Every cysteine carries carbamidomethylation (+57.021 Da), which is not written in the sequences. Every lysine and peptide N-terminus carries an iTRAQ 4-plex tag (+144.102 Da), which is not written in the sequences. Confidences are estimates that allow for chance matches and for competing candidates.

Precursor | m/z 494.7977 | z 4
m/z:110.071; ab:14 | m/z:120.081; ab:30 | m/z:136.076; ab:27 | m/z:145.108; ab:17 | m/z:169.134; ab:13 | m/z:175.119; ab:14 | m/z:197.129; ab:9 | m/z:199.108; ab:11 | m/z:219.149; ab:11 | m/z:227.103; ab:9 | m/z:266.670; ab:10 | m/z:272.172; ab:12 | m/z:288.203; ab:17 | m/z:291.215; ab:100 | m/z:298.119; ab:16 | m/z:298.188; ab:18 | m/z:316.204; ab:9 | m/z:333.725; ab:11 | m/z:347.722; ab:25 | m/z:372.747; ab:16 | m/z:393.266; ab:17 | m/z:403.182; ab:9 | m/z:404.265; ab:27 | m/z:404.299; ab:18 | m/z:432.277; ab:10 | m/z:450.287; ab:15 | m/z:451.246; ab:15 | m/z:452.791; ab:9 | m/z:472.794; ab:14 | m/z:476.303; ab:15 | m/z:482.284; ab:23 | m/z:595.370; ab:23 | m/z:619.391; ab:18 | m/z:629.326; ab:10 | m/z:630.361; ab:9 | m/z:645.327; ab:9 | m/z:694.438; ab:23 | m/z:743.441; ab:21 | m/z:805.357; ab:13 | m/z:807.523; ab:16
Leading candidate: ISHLVLPVQPENTLK
Confidence: 99%
Modified residues: only the fixed ones
Formula: C85[13C]6H154N22[15N]2O24
Precursor mass error: -4.7 ppm
Bonds covered: 8 of 14
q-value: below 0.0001
From protein: Torsin-1A-interacting protein 1 (Tor1aip1, Q921T2)
Location: 576-590
Order taken from the database: I1-H3, V8-E11, N12-T13
Peaks accounted for: 291.215 [y1], 404.299 [y2], 619.391 [y4], 482.284 [b3], 595.370 [b4], 298.188 [b4^2], 694.438 [b5], 347.722 [b5^2], 807.523 [b6], 404.265 [b6^2], 452.791 [b7^2], 169.134 [internal PV-CO], 197.129 [internal PV], 199.108 [internal PE-CO], 227.103 [internal PE], 110.071 [immonium H], 145.108 [intact tag]

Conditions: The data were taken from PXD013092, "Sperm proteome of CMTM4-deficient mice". Sampled organism(s): Mus musculus. The digest was prepared with trypsin. Mass spectrometer used: Q Exactive.